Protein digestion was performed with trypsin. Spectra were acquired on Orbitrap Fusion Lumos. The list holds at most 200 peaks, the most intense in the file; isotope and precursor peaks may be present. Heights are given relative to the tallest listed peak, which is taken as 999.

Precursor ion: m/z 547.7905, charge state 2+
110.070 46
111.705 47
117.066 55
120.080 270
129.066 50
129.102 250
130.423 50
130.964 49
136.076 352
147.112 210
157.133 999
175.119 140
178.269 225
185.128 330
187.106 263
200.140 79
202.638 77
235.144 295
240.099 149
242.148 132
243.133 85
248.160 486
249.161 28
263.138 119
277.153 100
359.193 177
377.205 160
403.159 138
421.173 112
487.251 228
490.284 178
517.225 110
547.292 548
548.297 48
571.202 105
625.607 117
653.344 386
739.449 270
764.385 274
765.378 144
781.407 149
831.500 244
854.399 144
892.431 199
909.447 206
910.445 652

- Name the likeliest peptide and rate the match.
  - ALEQYLETK: secure

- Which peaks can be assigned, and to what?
  147.112 y1 | 248.160 y2 | 377.205 y3 | 490.284 y4 | 653.344 y5 | 781.407 y6 | 910.445 y7 | 185.128 b2 | 129.102 y1-H2O | 359.193 y3-H2O | 764.385 y6-NH3 | 892.431 y7-H2O | 157.133 a2 | 243.133 LE internal | 249.161 YL-CO internal | 277.153 YL internal | 403.159 EQY-H2O internal | 421.173 EQY internal | 136.076 immonium Y

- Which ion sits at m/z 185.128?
  m/z 185.128 represents b2, namely the first 2 residues (AL), charge 1+.